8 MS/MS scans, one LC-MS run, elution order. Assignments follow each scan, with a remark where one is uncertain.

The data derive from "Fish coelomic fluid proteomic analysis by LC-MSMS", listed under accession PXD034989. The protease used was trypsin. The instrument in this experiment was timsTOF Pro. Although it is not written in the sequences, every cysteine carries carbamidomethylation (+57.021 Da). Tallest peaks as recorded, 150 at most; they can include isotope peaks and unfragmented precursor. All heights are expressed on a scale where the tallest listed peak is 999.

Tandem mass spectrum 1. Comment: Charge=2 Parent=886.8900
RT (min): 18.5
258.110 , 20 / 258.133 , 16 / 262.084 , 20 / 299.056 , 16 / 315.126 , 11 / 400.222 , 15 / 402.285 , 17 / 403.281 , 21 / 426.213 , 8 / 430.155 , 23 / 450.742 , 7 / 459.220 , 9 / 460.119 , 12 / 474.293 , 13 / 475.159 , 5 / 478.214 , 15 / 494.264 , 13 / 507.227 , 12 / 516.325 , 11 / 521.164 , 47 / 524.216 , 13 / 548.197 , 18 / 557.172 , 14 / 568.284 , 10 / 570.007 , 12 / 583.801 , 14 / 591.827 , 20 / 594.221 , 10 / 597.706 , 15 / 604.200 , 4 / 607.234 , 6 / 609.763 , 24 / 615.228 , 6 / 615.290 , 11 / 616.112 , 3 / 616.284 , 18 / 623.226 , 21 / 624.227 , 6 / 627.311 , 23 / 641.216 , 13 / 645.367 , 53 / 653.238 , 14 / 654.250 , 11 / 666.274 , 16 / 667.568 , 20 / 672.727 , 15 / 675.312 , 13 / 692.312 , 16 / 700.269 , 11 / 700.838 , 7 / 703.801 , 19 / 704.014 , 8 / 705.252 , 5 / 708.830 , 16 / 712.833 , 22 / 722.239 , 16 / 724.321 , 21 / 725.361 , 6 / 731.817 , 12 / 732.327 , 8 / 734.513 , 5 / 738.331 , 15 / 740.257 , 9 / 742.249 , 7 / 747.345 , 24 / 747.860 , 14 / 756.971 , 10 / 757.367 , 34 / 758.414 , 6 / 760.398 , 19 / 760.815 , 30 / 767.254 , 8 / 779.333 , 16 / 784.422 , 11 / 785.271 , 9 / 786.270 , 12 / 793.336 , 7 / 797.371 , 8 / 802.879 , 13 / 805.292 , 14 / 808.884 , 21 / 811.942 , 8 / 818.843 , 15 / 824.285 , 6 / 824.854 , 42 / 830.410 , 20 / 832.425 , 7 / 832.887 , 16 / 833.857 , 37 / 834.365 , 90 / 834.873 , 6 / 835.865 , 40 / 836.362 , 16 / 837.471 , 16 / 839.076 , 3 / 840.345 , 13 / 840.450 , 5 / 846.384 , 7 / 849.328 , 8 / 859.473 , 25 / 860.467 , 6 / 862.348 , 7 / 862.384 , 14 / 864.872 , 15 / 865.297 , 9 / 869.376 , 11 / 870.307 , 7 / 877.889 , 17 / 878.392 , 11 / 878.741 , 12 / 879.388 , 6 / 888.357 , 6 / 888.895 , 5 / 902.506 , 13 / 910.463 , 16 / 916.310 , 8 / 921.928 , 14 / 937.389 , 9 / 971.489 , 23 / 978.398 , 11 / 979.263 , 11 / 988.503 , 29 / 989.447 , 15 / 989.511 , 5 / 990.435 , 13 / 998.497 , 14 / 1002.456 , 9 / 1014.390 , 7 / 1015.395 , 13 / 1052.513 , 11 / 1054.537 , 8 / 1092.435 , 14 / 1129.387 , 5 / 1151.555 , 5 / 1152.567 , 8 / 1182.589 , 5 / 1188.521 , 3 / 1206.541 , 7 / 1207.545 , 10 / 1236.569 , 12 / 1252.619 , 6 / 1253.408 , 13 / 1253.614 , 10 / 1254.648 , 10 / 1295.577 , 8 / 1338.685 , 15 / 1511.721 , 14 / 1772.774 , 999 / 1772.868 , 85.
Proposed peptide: TCSGDTYEVDEGGVRK (90%)
Monoisotopic mass: 1771.7683 Da; Bonds covered: 10 of 15
Peaks accounted for:
ion	m/z
b2	262.08
y3	402.29
y5	516.33
b5	521.16
b6-18	604.20
y6	645.37
y12-18(2+)	675.31
y13(2+)	712.83
y14-18(2+)	747.35
y7	760.40
b7-18	767.25
b7	785.27
y8	859.47
precursor-18(2+)	877.89
precursor-18(2+) iso1	878.39
y9-17	971.49
y9	988.50
y9 iso1	989.51
y10	1151.56
y11	1252.62
y14	1511.72
precursor	1772.77

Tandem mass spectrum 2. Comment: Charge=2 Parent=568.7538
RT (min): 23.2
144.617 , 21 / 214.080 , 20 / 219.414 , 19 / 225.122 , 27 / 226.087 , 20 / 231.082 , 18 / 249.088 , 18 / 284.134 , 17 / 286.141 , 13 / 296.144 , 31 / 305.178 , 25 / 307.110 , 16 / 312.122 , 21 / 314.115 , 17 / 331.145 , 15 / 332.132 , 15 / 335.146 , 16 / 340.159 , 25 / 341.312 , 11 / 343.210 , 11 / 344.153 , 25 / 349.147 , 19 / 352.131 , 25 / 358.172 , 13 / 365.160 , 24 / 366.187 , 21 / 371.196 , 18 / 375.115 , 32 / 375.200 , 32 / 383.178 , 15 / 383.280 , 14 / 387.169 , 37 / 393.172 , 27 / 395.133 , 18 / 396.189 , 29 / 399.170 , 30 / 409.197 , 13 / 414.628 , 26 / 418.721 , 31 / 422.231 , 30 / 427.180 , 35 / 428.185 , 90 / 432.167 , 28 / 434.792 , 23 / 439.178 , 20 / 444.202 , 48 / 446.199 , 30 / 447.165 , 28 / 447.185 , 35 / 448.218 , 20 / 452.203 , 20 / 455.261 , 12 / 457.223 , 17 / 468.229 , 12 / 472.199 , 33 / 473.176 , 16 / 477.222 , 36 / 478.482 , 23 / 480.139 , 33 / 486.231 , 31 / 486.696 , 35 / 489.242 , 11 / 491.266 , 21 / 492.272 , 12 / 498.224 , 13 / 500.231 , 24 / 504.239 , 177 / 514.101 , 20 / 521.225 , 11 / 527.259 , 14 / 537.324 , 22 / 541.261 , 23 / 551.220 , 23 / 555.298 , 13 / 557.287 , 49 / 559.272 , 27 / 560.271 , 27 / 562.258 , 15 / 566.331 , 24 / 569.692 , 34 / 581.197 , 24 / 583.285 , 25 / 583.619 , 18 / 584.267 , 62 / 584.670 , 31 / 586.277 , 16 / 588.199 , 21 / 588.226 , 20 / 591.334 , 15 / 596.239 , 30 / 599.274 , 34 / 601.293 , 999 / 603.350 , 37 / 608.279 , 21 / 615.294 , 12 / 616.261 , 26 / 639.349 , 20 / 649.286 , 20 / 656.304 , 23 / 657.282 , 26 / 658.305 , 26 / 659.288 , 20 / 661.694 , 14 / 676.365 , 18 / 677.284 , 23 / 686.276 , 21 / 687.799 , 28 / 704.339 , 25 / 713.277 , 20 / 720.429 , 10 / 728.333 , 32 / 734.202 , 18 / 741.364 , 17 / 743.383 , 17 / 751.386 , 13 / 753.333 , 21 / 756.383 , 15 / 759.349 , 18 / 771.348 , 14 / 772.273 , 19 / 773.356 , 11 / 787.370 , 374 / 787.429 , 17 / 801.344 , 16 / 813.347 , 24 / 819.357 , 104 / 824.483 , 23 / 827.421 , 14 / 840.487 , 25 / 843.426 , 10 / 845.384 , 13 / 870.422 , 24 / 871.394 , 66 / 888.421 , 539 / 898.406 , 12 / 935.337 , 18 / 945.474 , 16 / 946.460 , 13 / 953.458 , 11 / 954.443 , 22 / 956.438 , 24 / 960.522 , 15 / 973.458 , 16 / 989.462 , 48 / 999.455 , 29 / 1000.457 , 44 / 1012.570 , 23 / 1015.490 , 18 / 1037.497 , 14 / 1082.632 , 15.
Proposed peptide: M[Oxidation]TTWEEAPR (35%); alternatively something unlisted (65%)
Peaks accounted for:
ion	m/z
b2-18	231.08
b2	249.09
b3-64	286.14
b3-18	332.13
y3	343.21
int. EEAP	427.18
y8-18(2+)	486.23
y5-18	583.29
y5-17	584.27
y5	601.29
y6	787.37
y7-17	871.39
y7	888.42
y8	989.46

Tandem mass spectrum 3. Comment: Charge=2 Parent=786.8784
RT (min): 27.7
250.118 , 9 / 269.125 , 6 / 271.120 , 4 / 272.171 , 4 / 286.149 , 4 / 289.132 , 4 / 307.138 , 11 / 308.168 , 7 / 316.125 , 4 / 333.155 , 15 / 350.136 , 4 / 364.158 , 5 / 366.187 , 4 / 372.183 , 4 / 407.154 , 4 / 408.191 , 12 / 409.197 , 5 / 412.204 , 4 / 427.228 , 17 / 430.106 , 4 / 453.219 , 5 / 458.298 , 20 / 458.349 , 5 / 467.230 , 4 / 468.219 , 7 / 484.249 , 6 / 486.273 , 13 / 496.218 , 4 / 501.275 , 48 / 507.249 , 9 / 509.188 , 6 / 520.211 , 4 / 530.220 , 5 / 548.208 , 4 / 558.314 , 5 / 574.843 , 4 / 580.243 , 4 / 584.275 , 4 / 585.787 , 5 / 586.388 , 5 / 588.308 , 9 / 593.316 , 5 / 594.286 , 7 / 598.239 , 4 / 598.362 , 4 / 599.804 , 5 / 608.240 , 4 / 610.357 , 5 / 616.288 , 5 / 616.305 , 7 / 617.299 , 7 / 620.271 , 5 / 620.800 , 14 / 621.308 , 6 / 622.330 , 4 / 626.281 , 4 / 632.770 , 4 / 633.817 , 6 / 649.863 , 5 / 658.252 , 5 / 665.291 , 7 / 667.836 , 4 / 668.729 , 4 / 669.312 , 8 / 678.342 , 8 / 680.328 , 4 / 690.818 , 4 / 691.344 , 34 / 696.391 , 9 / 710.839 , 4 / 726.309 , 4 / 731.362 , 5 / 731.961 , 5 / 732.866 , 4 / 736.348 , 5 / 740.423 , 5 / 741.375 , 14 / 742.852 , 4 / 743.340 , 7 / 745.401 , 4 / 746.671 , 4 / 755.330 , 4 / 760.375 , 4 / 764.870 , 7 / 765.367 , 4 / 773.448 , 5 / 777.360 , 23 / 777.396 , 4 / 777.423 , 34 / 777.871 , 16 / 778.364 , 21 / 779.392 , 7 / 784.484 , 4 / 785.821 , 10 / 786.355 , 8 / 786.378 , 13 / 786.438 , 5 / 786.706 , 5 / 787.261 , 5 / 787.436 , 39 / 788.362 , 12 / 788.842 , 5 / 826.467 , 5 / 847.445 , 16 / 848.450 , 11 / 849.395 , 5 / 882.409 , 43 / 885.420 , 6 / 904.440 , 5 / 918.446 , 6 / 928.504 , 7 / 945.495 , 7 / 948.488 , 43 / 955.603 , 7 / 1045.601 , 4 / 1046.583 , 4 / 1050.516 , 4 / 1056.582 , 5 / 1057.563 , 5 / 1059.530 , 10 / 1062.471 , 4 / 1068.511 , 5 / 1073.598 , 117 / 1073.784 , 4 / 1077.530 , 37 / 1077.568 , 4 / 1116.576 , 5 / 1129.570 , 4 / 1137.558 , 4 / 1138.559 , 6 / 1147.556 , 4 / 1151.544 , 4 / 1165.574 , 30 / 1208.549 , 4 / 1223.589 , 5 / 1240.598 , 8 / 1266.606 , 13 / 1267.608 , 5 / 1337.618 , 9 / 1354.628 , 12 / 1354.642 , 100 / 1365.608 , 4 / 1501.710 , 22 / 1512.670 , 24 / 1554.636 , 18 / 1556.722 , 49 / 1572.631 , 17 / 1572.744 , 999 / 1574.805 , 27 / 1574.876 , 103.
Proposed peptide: AFNYETRPSVTCK (99%)
Monoisotopic mass: 1571.7402 Da; Bonds covered: 10 of 12
Peaks accounted for:
ion	m/z
y2-18	289.13
b3-17	316.13
b3	333.16
int. NYE	407.15
y3	408.19
y3 iso1	409.20
int. ETRP	484.25
b4	496.22
y5	594.29
b5-17	608.24
y10(2+)	620.80
y11-17(2+)	669.31
y6	691.34
b6	726.31
y7	847.45
y7 iso1	848.45
b7	882.41
y8	948.49
y9-18	1059.53
y9	1077.53
b10-18	1147.56
y10	1240.60
b11	1266.61
b11 iso1	1267.61
y11-17	1337.62
y11	1354.64
y12	1501.71
precursor	1572.74

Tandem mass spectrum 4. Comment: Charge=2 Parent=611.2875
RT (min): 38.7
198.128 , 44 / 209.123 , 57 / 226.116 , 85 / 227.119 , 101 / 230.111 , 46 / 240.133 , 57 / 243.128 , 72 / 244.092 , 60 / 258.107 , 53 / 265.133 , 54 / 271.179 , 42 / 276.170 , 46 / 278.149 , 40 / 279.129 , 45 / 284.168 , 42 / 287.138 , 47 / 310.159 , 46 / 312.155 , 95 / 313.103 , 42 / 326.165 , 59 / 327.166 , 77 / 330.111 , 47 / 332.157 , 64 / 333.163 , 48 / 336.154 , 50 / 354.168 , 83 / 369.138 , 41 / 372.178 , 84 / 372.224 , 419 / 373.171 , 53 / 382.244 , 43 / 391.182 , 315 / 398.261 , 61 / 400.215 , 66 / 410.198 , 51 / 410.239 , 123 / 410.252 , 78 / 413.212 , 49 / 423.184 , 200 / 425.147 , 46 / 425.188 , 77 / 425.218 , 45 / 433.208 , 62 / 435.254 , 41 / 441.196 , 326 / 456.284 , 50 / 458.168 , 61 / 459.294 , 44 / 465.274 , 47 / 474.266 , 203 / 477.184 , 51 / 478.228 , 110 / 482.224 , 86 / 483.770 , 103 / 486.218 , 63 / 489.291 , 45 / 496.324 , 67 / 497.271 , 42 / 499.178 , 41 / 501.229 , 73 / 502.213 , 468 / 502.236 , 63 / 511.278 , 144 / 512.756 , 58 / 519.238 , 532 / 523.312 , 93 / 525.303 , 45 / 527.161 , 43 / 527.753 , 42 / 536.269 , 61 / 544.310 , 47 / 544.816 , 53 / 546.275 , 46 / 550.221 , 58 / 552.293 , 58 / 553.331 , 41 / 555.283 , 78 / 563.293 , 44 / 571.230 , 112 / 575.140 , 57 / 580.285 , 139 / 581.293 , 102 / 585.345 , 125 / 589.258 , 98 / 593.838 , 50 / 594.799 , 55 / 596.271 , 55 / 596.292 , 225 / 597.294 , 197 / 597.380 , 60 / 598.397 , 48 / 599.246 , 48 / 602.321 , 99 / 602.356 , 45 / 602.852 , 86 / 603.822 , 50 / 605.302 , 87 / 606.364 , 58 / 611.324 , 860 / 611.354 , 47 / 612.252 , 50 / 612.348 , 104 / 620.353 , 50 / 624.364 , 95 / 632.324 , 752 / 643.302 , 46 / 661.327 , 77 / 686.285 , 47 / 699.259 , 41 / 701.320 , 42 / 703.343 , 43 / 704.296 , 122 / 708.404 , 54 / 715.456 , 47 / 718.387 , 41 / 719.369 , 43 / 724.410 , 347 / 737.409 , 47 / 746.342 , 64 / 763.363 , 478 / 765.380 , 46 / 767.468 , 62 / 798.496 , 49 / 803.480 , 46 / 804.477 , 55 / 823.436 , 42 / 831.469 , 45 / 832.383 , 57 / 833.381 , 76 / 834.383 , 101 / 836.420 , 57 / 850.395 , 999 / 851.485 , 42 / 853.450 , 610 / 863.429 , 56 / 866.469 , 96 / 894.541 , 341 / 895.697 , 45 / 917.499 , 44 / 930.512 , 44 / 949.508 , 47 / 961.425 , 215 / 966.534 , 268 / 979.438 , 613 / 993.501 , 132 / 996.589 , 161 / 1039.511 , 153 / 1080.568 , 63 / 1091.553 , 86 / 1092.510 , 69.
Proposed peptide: ELESMLQDEK (99%)
Monoisotopic mass: 1220.5595 Da; Bonds covered: 6 of 9
Peaks accounted for:
ion	m/z
b3-18	354.17
b3	372.18
y3-18	373.17
y3	391.18
b4-18	441.20
int. LQDE	486.22
y4-18	501.23
y4-17	502.21
y4	519.24
y5	632.32
y6-17	746.34
y6	763.36
y7-18	832.38
y7	850.40
y8-18	961.43
y8	979.44

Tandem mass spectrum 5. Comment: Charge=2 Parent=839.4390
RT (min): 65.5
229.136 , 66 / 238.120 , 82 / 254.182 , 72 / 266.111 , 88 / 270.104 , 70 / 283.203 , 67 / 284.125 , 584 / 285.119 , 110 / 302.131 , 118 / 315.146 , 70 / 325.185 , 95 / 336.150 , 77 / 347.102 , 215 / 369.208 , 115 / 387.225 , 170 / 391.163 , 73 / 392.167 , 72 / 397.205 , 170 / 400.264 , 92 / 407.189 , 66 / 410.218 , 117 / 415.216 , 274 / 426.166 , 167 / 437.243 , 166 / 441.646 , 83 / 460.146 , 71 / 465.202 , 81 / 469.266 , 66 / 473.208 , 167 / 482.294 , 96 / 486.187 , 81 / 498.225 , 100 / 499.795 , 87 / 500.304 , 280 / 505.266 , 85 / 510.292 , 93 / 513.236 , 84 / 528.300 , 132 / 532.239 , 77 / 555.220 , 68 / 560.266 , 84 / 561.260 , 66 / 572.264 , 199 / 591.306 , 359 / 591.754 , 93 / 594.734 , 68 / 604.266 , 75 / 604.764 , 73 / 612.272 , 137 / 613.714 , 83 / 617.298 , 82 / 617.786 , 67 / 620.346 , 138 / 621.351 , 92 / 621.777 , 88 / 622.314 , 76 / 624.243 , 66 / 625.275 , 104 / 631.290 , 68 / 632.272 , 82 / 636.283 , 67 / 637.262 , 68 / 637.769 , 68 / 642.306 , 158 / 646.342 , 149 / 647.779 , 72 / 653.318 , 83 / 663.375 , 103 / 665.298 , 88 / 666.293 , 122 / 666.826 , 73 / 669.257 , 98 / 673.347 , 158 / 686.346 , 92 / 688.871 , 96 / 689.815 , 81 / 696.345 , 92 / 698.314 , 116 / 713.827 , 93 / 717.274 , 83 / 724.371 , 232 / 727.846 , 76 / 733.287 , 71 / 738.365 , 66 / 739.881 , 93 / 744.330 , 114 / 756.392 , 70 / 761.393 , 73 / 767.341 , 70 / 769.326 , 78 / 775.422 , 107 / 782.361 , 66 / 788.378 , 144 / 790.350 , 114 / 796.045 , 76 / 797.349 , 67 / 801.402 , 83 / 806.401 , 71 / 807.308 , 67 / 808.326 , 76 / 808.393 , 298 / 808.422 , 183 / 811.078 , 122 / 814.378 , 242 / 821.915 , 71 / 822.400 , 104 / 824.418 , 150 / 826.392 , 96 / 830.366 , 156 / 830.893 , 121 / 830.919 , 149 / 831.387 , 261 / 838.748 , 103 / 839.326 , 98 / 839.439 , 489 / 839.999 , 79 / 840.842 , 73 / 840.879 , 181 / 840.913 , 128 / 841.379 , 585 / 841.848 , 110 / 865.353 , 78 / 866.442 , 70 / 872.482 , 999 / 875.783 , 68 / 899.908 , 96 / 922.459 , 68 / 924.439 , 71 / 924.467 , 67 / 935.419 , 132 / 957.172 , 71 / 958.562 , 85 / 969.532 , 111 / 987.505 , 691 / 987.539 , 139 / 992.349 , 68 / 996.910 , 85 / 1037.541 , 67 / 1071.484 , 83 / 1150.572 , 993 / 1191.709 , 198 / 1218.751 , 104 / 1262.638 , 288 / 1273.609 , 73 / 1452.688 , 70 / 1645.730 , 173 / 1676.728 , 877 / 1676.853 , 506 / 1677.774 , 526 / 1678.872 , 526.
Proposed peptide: ETALLYDPAISSVGNK (90%)
Monoisotopic mass: 1676.8621 Da; Bonds covered: 7 of 15
Peaks accounted for:
ion	m/z
b3-18	284.13
b3	302.13
int. PAIS	369.21
b4-18	397.21
b4	415.22
a5	500.30
int. LLYD	505.27
b5-18	510.29
b5	528.30
y6	591.31
b6-18	673.35
y13(2+)	688.87
y8	775.42
b7-18	788.38
precursor-17(2+)	830.92
precursor(2+)	839.44
y9	872.48
y10	987.51
y11	1150.57

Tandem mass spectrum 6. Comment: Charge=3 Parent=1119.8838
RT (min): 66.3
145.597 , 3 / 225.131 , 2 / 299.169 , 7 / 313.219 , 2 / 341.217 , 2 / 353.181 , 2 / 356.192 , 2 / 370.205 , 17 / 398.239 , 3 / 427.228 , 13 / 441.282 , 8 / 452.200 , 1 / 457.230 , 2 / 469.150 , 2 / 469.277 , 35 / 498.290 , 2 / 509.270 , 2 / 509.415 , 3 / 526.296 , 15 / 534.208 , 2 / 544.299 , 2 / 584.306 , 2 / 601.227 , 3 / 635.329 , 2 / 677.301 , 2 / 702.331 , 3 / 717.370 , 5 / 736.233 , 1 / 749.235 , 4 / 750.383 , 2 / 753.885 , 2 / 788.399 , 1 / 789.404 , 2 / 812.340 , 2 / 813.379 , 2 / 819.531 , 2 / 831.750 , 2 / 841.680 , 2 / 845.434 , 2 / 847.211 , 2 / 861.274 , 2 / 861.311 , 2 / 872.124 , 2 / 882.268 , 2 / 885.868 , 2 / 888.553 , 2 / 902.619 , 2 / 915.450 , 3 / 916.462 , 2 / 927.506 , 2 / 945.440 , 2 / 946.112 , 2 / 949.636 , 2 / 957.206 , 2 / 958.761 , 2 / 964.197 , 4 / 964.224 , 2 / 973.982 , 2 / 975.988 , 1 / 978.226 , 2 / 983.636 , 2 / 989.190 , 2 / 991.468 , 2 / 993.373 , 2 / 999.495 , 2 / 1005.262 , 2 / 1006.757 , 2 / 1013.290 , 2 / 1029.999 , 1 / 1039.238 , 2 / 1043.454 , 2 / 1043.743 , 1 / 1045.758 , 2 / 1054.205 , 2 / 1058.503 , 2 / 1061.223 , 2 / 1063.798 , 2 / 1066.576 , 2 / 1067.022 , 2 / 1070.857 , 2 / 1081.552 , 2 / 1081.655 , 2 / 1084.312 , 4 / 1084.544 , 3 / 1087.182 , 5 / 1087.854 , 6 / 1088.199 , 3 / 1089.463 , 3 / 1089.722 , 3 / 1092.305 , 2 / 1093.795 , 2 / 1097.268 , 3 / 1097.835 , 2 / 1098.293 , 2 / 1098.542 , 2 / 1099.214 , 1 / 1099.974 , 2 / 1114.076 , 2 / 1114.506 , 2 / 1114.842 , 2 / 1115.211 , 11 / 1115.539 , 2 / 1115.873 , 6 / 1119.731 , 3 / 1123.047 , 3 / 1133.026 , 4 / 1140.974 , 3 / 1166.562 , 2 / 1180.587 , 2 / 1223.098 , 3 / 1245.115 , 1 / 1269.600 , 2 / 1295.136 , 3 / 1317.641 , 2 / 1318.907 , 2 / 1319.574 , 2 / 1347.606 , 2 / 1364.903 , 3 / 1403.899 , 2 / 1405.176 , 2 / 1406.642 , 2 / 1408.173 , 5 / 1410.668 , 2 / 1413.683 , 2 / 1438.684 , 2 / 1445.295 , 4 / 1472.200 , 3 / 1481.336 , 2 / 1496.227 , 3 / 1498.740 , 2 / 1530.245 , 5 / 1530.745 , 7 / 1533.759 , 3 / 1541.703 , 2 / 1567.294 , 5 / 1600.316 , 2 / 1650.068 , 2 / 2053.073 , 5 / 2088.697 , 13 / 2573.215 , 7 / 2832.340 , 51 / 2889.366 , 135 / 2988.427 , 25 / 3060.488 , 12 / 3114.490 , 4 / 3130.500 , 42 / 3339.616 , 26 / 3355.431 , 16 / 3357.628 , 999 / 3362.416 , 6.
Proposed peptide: VQAAVGPM[Oxidation]TENLGQGQGQAAKDYIEELQGNPK (60%); alternatively something unlisted (40%)
Peaks accounted for:
ion	m/z
b3	299.17
b4-17	353.18
int. LGQG	356.19
b4	370.21
a5	441.28
b5	469.28
b6-17	509.27
b6	526.30
y12(2+)	717.37
y14(2+)	788.40
precursor-64(3+)	1098.54
b11	1114.51
b27(2+)	1408.17
b28(2+)	1472.20
y29(2+)	1530.25
y29(2+) iso1	1530.75
b16-64	1533.76
b25	2573.22
y26	2832.34
y27	2889.37
y28	2988.43
b30	3114.49
y30	3130.50
precursor	3357.63

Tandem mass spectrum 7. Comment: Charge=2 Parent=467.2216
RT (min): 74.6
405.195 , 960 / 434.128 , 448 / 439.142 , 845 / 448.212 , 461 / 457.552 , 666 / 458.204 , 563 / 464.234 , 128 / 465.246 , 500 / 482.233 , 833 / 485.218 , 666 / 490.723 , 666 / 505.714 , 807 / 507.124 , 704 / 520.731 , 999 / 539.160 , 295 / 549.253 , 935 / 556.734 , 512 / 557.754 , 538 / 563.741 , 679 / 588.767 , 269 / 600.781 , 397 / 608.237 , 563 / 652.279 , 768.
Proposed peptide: no peptide assigned

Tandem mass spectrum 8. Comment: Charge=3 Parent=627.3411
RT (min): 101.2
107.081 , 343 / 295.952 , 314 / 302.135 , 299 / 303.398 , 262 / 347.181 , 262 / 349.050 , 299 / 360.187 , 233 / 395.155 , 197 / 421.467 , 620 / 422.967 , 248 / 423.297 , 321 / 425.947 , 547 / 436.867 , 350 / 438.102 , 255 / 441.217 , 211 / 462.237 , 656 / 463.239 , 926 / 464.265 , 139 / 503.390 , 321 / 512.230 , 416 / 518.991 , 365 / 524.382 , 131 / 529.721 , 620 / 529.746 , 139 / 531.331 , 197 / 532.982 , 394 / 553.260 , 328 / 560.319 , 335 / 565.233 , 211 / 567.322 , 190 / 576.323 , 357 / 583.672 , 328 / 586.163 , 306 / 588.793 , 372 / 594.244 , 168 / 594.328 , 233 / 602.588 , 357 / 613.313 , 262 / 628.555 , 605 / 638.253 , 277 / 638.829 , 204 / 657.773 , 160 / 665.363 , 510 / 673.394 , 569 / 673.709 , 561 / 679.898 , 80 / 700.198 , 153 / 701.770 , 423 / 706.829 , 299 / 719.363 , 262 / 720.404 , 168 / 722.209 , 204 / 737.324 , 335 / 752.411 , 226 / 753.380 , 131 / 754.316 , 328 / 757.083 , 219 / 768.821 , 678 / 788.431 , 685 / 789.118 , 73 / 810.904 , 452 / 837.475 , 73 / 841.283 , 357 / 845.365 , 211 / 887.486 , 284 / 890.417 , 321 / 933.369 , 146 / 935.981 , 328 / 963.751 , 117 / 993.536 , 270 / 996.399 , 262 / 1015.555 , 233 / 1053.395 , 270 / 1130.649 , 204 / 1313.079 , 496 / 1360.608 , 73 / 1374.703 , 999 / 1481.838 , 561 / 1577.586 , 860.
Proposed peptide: KPPNDLSLQVDLSIQGR (80%); alternatively something unlisted (20%)
Peaks accounted for:
ion	m/z
y5	560.32
b6	665.36
y6	673.39
b14-17(2+)	752.41
y7	788.43
y8	887.49
b9	993.54
y9	1015.56